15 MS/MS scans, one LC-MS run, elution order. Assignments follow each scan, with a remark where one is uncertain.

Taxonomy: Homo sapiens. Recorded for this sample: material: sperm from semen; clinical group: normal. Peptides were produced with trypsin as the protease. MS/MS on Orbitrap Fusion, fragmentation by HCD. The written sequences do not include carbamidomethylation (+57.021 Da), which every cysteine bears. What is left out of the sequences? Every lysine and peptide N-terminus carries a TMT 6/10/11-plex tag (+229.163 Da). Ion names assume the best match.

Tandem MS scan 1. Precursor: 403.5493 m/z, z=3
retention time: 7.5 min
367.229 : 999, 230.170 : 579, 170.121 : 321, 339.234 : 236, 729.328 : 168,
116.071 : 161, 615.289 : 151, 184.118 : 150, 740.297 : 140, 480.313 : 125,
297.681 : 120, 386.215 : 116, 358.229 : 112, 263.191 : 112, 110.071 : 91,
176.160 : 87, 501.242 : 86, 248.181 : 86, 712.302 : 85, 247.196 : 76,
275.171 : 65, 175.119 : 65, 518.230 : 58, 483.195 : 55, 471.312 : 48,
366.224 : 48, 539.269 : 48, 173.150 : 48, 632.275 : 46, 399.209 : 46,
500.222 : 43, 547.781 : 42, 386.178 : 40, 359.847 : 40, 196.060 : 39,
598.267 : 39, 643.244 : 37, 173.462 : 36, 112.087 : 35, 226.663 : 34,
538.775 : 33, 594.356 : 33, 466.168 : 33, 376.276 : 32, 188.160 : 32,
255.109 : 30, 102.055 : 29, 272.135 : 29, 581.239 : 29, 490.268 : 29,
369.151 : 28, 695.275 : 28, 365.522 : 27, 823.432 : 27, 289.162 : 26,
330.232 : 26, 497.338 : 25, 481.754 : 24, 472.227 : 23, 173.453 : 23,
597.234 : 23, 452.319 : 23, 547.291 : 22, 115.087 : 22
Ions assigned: -
Proposed peptide: none found

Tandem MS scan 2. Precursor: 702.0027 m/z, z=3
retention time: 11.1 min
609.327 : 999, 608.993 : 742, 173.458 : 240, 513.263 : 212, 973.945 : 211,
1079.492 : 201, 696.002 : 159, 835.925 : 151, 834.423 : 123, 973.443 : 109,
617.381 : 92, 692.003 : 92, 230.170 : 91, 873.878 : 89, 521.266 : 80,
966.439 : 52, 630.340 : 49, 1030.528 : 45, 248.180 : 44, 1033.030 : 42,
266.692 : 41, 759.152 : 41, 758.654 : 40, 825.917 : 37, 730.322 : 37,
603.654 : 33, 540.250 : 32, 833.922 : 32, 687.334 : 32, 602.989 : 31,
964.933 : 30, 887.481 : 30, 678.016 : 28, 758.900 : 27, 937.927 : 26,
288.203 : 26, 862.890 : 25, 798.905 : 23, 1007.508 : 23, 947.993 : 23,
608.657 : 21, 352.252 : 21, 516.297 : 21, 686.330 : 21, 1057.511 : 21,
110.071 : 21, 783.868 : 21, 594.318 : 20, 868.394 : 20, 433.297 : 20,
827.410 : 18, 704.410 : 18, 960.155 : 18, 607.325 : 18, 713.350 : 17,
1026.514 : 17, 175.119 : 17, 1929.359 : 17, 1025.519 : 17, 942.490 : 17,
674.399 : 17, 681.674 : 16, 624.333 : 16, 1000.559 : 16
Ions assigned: -
Proposed peptide: not identified

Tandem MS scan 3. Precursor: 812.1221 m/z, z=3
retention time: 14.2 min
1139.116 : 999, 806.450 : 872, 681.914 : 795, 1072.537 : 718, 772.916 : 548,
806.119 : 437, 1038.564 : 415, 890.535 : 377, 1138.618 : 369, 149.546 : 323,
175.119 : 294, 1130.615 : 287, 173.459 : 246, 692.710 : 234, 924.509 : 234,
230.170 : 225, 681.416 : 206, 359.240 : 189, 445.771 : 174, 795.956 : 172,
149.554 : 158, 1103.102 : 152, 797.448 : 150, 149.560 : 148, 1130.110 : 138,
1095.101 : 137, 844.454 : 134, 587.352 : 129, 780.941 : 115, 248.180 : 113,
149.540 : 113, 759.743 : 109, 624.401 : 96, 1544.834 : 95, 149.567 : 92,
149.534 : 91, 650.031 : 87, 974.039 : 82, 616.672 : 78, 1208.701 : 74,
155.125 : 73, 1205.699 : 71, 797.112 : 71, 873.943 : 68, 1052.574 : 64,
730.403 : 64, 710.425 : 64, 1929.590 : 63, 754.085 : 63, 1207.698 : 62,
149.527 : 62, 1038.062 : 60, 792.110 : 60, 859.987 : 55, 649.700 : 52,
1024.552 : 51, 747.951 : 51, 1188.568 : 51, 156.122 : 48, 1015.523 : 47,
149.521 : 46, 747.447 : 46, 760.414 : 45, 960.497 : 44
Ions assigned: -
Proposed peptide: unassigned

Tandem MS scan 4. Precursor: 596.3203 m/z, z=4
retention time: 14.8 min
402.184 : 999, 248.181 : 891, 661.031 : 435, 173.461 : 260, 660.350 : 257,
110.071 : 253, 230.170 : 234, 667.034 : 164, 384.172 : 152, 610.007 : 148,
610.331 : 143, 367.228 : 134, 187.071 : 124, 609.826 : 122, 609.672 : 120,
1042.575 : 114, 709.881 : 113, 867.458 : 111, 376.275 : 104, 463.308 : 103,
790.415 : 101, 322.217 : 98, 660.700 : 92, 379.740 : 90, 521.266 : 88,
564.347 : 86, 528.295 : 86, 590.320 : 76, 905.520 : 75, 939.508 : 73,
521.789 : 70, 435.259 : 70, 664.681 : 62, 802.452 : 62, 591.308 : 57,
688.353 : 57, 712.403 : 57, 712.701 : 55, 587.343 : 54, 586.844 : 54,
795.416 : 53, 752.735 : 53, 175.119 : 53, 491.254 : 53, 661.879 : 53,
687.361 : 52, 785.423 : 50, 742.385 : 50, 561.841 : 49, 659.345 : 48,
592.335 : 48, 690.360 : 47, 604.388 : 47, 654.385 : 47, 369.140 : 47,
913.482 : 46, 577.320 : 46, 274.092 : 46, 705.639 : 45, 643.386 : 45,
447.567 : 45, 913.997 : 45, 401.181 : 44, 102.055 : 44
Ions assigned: -
Proposed peptide: unidentified

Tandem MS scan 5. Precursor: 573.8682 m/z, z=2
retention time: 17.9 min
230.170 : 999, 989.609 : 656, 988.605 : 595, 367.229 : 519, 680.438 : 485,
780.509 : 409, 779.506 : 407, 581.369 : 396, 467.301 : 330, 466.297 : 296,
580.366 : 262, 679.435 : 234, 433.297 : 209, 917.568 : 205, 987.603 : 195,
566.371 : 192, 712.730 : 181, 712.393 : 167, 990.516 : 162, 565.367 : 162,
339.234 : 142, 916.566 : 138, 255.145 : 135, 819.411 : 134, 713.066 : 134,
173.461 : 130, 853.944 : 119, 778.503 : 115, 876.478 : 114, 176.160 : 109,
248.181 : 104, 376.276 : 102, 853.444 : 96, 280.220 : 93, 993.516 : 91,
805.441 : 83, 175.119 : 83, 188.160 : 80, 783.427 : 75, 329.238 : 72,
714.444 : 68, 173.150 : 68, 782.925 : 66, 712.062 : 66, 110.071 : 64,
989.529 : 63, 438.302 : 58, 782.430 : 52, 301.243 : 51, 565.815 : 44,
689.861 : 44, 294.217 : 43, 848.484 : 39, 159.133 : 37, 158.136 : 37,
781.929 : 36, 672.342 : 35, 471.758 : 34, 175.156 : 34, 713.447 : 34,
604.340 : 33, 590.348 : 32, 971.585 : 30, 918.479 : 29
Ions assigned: -
Proposed peptide: no peptide assigned

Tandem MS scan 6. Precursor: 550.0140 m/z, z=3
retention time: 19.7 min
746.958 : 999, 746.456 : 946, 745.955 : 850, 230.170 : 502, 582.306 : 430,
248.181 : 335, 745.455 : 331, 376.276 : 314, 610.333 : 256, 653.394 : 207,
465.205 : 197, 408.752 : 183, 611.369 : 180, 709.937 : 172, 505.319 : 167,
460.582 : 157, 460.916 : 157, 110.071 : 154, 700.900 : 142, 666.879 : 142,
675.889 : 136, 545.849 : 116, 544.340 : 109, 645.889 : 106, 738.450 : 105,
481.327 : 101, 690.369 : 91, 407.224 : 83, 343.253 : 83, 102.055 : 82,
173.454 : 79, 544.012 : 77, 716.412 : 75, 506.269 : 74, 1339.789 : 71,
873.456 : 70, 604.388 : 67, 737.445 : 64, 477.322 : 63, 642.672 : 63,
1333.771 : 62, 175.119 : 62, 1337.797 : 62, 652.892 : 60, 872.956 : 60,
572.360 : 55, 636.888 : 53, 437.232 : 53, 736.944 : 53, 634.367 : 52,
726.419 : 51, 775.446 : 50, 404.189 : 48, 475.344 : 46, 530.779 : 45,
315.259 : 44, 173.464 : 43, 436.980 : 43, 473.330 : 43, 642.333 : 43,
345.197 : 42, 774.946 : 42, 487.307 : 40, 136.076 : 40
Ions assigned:
376.276,y1+
505.319,y2+
634.367,y3+
653.394,y7++
343.253,b1+
572.360,b6++
636.888,b7++
487.307,y2-H2O+
315.259,a1+
544.012,p-H2O+++
544.340,p-NH3+++
102.055,imm E
230.170,intact tag
Proposed peptide: LNSLKEEK
Est. probability: 55%

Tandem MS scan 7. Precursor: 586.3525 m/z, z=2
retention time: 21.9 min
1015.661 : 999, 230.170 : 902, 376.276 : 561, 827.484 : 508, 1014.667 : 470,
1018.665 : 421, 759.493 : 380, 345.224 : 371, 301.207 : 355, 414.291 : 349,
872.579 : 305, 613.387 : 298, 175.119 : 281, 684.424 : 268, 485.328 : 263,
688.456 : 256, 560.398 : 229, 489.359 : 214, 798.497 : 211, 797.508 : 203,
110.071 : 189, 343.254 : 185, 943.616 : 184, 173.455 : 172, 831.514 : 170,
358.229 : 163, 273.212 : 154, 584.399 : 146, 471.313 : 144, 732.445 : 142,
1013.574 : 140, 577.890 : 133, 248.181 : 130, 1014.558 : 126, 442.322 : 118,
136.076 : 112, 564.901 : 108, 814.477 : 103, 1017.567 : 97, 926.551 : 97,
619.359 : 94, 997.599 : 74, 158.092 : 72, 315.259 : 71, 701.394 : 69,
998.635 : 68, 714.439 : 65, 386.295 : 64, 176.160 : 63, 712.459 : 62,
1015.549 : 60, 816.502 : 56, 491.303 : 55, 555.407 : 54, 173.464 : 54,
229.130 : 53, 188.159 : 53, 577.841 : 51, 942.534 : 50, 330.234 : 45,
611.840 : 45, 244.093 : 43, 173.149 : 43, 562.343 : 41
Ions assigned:
175.119,y1+
345.224,y3+
701.394,y6+
814.477,y7+
358.229,b1+
471.313,b2+
584.399,b3+
712.459,b4+
827.484,b5+
926.551,b6+
158.092,y1-NH3+
229.130,y2-NH3+
330.234,a1+
577.841,p-NH3++
230.170,intact tag
Proposed peptide: QLLQDVAR
Est. probability: 95%

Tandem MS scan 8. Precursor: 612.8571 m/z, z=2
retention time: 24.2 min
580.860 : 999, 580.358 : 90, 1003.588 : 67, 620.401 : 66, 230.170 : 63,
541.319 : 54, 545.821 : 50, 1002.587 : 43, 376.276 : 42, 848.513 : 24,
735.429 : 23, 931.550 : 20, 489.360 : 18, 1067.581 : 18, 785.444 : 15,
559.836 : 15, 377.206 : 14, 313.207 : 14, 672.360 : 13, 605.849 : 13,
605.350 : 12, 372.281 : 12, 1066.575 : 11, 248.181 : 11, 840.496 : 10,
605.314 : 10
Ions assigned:
376.276,y1+
735.429,y5+
848.513,y6+
377.206,b1+
580.860,p-CH4SO++
230.170,intact tag
Proposed peptide: M(ox)LSGNTK
Est. probability: 65%

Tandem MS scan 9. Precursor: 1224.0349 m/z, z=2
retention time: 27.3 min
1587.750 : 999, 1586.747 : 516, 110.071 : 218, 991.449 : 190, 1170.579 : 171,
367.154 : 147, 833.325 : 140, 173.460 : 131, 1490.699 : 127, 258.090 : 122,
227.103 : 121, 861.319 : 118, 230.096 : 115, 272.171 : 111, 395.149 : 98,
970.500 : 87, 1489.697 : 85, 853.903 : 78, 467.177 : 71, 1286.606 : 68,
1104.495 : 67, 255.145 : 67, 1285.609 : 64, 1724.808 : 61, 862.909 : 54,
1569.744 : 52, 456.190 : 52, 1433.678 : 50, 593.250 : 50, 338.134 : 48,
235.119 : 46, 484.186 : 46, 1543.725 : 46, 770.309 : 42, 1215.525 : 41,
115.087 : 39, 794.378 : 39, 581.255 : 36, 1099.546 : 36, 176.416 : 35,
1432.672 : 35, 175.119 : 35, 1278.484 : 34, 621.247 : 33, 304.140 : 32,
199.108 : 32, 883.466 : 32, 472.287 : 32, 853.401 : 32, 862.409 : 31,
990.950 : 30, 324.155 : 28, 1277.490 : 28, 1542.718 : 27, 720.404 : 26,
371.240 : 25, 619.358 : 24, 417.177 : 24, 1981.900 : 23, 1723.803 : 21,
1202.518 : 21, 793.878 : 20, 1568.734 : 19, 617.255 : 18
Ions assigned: -
Proposed peptide: unassigned

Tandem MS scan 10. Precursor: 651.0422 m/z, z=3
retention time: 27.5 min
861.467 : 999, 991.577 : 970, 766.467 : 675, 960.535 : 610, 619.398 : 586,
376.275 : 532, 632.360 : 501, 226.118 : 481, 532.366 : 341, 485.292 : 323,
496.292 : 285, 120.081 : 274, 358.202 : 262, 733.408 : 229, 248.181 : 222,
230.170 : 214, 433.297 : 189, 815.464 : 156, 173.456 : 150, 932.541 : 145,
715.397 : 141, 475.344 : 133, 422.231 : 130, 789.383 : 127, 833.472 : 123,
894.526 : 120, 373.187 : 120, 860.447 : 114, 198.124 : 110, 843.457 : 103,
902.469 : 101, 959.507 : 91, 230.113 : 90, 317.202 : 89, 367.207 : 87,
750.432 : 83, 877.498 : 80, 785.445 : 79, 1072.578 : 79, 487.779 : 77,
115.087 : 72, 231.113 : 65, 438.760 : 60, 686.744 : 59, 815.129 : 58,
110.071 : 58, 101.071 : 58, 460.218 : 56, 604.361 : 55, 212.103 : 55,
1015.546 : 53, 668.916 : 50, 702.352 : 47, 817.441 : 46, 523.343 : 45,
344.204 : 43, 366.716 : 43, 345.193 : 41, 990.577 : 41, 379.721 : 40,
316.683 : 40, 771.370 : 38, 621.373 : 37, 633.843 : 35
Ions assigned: -
Proposed peptide: no reliable match

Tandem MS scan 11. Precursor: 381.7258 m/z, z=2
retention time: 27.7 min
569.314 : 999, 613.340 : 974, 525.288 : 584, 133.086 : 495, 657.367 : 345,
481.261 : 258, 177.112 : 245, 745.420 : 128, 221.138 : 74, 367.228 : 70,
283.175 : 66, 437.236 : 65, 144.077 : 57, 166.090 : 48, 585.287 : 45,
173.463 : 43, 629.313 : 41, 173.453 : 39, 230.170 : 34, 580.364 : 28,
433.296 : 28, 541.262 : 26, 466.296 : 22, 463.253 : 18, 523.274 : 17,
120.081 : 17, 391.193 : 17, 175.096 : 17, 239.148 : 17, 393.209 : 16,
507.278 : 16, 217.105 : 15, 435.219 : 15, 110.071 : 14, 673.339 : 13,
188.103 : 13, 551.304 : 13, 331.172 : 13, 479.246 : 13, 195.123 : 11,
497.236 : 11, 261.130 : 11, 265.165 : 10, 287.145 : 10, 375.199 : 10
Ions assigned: -
Proposed peptide: unknown

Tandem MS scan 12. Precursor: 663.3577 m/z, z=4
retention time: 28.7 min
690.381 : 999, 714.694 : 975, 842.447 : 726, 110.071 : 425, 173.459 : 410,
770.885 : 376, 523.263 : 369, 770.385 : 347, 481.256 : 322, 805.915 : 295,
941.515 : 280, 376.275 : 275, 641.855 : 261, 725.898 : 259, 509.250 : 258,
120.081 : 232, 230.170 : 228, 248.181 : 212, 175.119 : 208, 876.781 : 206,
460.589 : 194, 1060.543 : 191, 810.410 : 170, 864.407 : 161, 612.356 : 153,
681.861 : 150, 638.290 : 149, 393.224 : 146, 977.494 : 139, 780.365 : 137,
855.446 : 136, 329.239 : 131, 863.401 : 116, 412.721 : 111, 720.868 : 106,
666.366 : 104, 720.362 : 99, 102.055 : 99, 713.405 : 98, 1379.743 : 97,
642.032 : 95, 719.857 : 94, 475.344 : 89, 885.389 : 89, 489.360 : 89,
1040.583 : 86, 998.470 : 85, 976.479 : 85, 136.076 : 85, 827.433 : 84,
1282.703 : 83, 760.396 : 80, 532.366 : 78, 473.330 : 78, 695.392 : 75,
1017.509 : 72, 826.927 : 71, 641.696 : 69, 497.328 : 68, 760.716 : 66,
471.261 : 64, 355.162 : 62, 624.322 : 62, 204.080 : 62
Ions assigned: -
Proposed peptide: none found

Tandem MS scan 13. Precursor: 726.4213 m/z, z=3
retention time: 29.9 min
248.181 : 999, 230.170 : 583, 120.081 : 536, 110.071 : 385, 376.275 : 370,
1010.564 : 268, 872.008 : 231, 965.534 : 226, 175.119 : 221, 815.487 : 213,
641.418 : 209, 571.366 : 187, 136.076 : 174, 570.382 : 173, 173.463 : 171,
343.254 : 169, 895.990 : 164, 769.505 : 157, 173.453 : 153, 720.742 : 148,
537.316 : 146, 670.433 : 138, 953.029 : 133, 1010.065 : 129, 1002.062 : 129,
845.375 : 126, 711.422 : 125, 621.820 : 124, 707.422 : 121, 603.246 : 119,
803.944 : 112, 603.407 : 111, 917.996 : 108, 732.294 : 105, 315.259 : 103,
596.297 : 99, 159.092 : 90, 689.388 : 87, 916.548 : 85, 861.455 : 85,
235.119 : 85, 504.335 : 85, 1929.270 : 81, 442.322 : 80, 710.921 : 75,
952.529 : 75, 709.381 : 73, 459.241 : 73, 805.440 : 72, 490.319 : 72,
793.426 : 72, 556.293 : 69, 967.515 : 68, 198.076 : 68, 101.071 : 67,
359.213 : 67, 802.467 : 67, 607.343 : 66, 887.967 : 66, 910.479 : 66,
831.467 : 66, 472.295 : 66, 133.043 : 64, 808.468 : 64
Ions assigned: -
Proposed peptide: unidentified

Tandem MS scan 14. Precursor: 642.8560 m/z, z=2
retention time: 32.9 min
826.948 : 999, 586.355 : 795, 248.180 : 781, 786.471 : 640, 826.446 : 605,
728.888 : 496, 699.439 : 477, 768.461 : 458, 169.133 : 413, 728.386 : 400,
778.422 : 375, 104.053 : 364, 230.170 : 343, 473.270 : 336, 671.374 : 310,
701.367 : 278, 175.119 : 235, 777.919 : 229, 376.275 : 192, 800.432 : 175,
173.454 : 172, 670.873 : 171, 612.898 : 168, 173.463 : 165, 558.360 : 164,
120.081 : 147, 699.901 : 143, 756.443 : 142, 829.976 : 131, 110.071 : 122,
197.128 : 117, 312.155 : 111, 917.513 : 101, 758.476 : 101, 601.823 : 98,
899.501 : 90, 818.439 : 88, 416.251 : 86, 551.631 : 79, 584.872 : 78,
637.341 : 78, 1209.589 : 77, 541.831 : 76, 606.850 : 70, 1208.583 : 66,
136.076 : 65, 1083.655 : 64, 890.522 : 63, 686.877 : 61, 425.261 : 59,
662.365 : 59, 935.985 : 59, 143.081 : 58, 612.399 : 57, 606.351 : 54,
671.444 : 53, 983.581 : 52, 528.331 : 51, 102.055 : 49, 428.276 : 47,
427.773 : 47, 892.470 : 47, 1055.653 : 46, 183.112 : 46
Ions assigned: -
Proposed peptide: unknown

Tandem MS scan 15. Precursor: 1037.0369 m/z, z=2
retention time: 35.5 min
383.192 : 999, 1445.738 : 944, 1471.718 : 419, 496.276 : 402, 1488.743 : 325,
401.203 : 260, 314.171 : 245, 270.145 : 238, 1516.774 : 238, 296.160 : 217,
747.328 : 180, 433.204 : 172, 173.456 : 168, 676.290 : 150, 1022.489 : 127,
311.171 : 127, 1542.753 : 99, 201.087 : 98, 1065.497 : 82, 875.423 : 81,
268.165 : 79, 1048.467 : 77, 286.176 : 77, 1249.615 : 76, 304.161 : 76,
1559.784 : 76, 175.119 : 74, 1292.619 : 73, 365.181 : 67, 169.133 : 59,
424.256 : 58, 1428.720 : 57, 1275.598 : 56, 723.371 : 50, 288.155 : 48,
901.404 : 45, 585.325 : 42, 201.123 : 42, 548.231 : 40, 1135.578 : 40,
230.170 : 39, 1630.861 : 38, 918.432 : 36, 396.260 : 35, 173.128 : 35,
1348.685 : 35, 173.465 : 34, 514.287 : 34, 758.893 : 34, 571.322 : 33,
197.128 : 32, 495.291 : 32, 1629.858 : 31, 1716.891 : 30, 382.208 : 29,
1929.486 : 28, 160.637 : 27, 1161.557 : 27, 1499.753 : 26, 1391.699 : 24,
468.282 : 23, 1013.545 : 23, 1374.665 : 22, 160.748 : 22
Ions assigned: -
Proposed peptide: no reliable match